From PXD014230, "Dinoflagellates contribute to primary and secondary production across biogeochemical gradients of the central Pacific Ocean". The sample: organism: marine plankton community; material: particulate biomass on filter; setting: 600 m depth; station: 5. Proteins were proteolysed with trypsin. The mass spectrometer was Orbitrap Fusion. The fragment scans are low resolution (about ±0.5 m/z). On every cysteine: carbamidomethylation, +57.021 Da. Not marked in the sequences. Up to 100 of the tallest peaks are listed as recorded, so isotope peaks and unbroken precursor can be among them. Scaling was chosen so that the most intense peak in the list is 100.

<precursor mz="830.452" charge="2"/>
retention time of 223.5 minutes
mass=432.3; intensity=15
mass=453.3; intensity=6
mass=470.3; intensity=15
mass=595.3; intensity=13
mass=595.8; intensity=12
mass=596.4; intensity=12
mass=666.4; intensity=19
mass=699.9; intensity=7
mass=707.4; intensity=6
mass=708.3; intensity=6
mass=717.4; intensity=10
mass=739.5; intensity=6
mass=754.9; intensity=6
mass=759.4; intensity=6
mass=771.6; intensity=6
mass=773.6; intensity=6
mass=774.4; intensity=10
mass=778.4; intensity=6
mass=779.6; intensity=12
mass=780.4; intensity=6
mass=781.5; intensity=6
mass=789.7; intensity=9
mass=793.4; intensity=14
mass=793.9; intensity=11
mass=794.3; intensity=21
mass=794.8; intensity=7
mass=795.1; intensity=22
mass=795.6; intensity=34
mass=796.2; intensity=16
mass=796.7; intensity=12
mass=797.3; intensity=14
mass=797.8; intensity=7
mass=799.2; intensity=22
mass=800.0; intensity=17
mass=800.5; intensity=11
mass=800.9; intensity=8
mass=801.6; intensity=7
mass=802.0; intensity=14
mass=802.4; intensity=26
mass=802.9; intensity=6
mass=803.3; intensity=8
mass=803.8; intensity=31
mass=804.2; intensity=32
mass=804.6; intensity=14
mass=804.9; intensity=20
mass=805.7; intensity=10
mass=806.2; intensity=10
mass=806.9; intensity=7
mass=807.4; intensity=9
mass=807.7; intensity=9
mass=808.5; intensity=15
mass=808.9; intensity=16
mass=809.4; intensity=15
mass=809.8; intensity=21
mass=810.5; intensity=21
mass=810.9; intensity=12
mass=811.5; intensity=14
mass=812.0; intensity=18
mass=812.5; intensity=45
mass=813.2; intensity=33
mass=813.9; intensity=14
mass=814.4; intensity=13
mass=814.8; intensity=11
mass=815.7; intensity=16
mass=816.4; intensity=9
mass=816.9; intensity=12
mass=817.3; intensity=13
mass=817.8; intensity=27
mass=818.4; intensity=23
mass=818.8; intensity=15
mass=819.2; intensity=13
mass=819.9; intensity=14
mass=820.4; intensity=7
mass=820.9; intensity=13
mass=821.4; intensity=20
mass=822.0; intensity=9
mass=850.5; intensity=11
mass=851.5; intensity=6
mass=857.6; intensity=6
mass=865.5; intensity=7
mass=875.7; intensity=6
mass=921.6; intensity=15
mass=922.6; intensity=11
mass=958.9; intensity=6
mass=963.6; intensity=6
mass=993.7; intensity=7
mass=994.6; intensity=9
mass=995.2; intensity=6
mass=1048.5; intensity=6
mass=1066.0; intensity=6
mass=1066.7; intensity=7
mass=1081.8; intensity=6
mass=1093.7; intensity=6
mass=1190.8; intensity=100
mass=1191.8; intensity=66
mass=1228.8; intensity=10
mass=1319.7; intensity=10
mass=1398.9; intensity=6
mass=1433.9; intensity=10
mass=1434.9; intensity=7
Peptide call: none found
Observed mass: 1658.889 Da